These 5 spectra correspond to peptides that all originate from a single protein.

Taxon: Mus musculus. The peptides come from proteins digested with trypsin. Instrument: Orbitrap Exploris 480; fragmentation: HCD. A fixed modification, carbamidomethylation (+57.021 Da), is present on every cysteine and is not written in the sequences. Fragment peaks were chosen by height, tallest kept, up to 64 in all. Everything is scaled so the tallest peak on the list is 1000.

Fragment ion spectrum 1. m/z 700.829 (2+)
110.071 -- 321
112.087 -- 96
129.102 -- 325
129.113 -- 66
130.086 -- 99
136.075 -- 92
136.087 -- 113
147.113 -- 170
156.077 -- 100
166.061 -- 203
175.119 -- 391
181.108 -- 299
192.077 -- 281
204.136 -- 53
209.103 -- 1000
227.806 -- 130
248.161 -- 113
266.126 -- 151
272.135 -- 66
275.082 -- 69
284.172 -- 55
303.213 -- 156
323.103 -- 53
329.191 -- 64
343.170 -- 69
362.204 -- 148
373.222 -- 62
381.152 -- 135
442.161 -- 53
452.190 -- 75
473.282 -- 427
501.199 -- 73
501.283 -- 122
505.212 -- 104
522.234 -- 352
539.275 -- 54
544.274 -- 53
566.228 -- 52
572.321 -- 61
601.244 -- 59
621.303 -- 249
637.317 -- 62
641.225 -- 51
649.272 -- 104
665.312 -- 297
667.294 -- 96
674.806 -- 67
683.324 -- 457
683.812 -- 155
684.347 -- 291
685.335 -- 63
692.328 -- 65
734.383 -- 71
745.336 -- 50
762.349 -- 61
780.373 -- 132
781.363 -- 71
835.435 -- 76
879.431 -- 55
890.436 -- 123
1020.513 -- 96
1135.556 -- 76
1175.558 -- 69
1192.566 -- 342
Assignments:
* 147.11 = y1 +K
* 248.16 = y2 +T
* 362.20 = y3 +N
* 522.23 = y4 +C
* 621.30 = y5 +V
* 734.38 = y6 +I
* 835.44 = y7 +T
* 1020.51 = y9 +AN
* 1135.56 = y10 +D
* 1192.57 = y11 +G
* 665.31 = y12 2+ +H
* 209.10 = b2 +AH
* 266.13 = b3 +G
* 381.15 = b4 +D
* 452.19 = b5 +A
* 566.23 = b6 +N
* 780.37 = b8 +TI
* 879.43 = b9 +V
* 129.10 = y1-H2O
* 130.09 = y1-NH3
* 505.21 = y4-NH3
* 649.27 = b7-H2O
* 762.35 = b8-H2O
* 181.11 = a2
* 692.33 = prec-NH3 2+
* 275.08 = int. CN
* 110.07 = Imm-H
Interpretation: AHGDANTIVCNTK
Estimated confidence: almost certain, 99%

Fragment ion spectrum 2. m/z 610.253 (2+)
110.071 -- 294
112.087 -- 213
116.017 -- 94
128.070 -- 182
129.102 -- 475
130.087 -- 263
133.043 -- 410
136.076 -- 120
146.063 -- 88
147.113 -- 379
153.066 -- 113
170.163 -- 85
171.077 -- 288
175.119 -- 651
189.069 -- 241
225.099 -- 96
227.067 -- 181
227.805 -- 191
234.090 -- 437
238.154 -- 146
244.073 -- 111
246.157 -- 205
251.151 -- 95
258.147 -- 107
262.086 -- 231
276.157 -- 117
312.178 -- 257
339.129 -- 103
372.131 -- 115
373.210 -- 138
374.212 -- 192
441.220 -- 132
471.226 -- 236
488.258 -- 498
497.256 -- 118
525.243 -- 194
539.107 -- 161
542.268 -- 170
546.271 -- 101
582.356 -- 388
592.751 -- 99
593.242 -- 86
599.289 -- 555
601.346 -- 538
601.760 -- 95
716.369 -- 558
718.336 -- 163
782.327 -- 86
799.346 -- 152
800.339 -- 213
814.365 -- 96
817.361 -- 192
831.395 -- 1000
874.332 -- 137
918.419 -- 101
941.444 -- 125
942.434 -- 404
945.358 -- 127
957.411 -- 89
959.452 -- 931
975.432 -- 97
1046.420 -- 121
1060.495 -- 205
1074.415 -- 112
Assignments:
* 175.12 = y1 +R
* 312.18 = y2 +H
* 441.22 = y3 +E
* 542.27 = y4 +T
* 599.29 = y5 +G
* 817.36 = y6 +W[Dioxidation]
* 975.43 = y8 +GT
* 525.24 = y4-NH3
* 799.35 = y6-H2O
* 800.34 = y6-NH3
* 957.41 = y8-H2O
* 227.07 = b2-H2O
* 110.07 = Imm-H
* 112.09 = Imm-R-NH3
Interpretation: EDGTW[Dioxidation]GTEHR
Estimated confidence: highly likely, 90%

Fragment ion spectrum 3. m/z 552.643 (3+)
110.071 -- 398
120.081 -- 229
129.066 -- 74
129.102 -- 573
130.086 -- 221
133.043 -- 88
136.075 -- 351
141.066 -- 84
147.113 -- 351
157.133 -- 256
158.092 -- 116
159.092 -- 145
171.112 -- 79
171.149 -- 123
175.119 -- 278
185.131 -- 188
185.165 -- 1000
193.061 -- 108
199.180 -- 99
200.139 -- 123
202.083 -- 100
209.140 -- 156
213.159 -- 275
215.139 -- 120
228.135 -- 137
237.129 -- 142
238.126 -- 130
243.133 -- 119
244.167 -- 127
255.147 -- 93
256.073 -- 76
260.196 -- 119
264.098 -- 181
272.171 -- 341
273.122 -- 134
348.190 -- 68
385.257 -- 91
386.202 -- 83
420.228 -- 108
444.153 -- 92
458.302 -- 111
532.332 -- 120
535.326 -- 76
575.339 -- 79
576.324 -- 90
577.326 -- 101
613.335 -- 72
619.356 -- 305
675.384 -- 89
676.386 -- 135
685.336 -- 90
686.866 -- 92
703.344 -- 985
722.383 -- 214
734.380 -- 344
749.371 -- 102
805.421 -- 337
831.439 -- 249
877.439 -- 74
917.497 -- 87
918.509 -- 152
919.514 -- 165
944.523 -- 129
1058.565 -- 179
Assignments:
* 147.11 = y1 +K
* 260.20 = y2 +L
* 420.23 = y3 +C
* 703.34 = y6 +PGE
* 831.44 = y7 +K
* 944.52 = y8 +L
* 1058.57 = y9 +N
* 686.87 = y12 2+ +SNL
* 722.38 = y13 2+ +A
* 213.16 = b2 +LV
* 129.10 = y1-H2O
* 130.09 = y1-NH3
* 685.34 = y6-H2O
* 577.33 = y10-H2O 2+
* 185.17 = a2
* 386.20 = int. ASNL
* 444.15 = int. PGEC
* 133.04 = Imm-C(cam)
Interpretation: LVASNLNLKPGECLK
Estimated confidence: almost certain, 99%

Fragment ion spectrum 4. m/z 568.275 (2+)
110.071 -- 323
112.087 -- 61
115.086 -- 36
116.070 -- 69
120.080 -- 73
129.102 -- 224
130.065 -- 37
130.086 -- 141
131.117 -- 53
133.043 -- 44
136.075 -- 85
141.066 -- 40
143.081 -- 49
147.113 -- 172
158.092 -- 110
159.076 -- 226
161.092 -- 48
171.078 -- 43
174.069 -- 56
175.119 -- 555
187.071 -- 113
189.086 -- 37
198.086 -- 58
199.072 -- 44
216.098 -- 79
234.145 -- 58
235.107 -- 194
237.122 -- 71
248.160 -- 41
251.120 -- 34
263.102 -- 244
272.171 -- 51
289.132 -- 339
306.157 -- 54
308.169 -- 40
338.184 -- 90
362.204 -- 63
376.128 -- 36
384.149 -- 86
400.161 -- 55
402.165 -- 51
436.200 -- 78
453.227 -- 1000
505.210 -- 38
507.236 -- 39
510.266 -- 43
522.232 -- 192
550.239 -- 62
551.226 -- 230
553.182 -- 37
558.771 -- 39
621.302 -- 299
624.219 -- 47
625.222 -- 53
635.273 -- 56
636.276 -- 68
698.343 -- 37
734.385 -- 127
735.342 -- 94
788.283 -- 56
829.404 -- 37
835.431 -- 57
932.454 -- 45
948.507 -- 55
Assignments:
* 147.11 = y1 +K
* 248.16 = y2 +T
* 362.20 = y3 +N
* 522.23 = y4 +C
* 621.30 = y5 +V
* 734.39 = y6 +I
* 835.43 = y7 +T
* 187.07 = b2 +DA
* 402.17 = b4 +NT
* 129.10 = y1-H2O
* 130.09 = y1-NH3
* 505.21 = y4-NH3
* 932.45 = y8-NH3
* 384.15 = b4-H2O
* 159.08 = a2
* 376.13 = int. CNT
* 133.04 = Imm-C(cam)
Interpretation: DANTIVCNTK
Estimated confidence: almost certain, 99%

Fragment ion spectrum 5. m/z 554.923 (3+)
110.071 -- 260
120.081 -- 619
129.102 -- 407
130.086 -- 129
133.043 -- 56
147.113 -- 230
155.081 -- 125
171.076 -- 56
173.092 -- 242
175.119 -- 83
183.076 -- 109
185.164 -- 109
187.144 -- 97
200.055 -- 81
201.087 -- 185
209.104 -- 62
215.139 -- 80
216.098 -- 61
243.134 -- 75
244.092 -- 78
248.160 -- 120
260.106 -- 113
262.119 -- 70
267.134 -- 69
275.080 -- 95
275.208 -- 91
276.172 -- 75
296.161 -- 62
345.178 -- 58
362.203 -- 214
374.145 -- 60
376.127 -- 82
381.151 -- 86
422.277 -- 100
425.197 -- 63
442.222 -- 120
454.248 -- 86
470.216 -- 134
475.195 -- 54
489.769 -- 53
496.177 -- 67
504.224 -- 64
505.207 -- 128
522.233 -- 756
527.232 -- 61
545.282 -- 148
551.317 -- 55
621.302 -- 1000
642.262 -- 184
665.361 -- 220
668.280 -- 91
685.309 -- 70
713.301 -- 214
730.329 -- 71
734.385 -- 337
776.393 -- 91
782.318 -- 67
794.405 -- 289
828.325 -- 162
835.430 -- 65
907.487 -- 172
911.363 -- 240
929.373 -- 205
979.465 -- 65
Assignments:
* 147.11 = y1 +K
* 248.16 = y2 +T
* 362.20 = y3 +N
* 522.23 = y4 +C
* 621.30 = y5 +V
* 734.39 = y6 +I
* 835.43 = y7 +T
* 262.12 = b2 +FN
* 470.22 = b4 +AH
* 527.23 = b5 +G
* 642.26 = b6 +D
* 713.30 = b7 +A
* 828.33 = b8 +N[Deamidated]
* 929.37 = b9 +T
* 129.10 = y1-H2O
* 130.09 = y1-NH3
* 345.18 = y3-NH3
* 173.09 = y3-NH3 2+
* 504.22 = y4-H2O
* 505.21 = y4-NH3
* 911.36 = b9-H2O
* 442.22 = a4
* 685.31 = a7
* 187.14 = int. TI-CO
* 209.10 = int. AH
* 215.14 = int. TI
* 216.10 = int. NT
* 244.09 = int. GDA
* 260.11 = int. VC
* 275.08 = int. CN
* 376.13 = int. CNT
* 381.15 = int. AHGD
* 475.20 = int. VCNT
* 110.07 = Imm-H
* 120.08 = Imm-F
* 133.04 = Imm-C(cam)
Interpretation: FNAHGDAN[Deamidated]TIVCNTK
Estimated confidence: almost certain, 99%

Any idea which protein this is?
Galectin-1 (Lgals1, P16045).

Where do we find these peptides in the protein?
LVASNLNLKPGECLK (5-19), FNAHGDANTIVCNTK (50-64), AHGDANTIVCNTK (52-64), DANTIVCNTK (55-64), EDGTWGTEHR (65-74).

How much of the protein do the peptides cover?
40 of 135 residues (30%).